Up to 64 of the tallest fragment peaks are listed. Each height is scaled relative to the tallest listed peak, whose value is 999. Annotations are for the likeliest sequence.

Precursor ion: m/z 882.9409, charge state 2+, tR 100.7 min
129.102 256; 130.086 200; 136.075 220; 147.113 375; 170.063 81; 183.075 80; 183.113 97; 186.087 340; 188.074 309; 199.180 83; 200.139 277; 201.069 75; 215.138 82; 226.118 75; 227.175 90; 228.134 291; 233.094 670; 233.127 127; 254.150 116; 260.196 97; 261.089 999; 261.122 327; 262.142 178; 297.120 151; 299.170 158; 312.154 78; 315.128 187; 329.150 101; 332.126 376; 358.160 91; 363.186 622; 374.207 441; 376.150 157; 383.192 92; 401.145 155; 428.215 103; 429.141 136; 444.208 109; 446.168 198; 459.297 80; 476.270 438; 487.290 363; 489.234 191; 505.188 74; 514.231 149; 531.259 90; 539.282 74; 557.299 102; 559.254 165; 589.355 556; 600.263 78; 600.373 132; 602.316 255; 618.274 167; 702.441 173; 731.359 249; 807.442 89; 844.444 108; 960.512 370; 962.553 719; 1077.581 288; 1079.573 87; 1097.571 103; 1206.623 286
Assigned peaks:
- 147.113: y1 +K
- 262.142: y2 +D
- 363.186: y3 +T
- 476.270: y4 +I
- 589.355: y5 +L
- 702.441: y6 +I
- 962.553: y8 +PY
- 1077.581: y9 +D
- 1206.623: y10 +E
- 261.089: b2 +ME
- 332.126: b3 +A
- 446.168: b4 +N
- 559.254: b5 +L
- 129.102: y1-H2O
- 130.086: y1-NH3
- 429.141: b4-NH3
- 233.094: a2
- 531.259: a5
- 186.087: internal AN
- 199.180: internal IL-CO
- 200.139: internal NL-CO
- 215.138: internal IT
- 227.175: internal IL
- 228.134: internal NL
- 233.127: internal PY-CO
- 261.122: internal PY
- 297.120: internal EAN-H2O
- 299.170: internal ANL
- 315.128: internal EAN
- 358.160: internal LED
- 374.207: internal PYI
- 376.150: internal DPY
- 428.215: internal EANL
- 487.290: internal PYIL
- 489.234: internal DPYI
- 600.373: internal PYILI
- 136.075: imm(Y)
Interpretation: MEANLEDPYILITDK
Confidence: high
Mods: none
Elemental formula: C78H125N17O27S
Calculated mass: 1763.8652 Da
Precursor error: +1.2 ppm
Share of listed intensity explained: 75%
Measured neutral mass: 1763.867 Da
Order not shown by the fragments: M1-E2, P8-Y9

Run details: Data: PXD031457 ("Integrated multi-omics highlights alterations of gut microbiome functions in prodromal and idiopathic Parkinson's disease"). Conditions of this sample: organism: human gut metagenome; material: feces. Digestion was done with trypsin. MS instrument: Q Exactive HF.